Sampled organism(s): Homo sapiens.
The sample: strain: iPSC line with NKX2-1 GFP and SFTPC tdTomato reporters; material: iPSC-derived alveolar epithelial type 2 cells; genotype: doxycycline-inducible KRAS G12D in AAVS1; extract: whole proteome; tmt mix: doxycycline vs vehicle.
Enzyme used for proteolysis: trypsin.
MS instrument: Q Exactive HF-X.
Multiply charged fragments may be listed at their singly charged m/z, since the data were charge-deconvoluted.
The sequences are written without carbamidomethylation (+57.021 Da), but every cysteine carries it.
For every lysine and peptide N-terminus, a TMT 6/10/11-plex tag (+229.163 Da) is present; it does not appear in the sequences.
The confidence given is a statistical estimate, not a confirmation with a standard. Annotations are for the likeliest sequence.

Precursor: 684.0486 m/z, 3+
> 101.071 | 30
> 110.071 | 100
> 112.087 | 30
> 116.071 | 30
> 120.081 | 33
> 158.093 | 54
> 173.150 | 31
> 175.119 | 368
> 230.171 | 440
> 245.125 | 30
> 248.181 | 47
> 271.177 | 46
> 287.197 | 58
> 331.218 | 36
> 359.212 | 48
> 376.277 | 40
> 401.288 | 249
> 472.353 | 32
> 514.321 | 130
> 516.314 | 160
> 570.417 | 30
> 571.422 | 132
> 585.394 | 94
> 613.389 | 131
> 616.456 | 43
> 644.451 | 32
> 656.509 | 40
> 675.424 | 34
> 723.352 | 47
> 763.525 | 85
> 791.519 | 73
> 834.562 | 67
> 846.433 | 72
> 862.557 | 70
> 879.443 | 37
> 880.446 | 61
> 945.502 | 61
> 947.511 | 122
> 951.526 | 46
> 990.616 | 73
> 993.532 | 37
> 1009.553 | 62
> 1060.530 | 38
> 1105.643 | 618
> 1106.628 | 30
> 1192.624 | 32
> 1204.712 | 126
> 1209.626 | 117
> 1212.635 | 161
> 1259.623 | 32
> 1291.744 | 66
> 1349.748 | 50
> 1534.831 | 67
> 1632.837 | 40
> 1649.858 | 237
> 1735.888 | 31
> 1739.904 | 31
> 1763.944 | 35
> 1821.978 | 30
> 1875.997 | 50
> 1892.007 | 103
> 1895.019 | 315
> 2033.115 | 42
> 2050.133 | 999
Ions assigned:
175.119: y(1)
401.288: y(3)
516.314: y(4)
846.433: y(7)
945.502: y(8)
1060.530: y(9)
1259.623: y(11)
1763.944: y(13)
644.451: b(2)
791.519: b(3)
862.557: b(4)
990.616: b(5)
1105.643: b(6)
1204.712: b(7)
1291.744: b(8)
1534.831: b(10)
1649.858: b(11)
158.093: y(1)-NH3
271.177: y(2)-NH3
1632.837: b(11)-NH3
616.456: a(2)
763.525: a(3)
834.562: a(4)
2050.133: precursor
101.071: immonium Q
112.087: immonium R-NH3
120.081: immonium F
230.171: intact tag
Assignment: GKFAQDVSQDDLIR (prob. 99%)
Monoisotopic mass: 2049.1260 Da; Mass error: -1.0 ppm; Intensity explained: 63%; Bond coverage: 11 of 13; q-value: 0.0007; Taxon: Homo sapiens; Measured neutral mass: 2049.124 Da; Order taken from the database: Q9-D10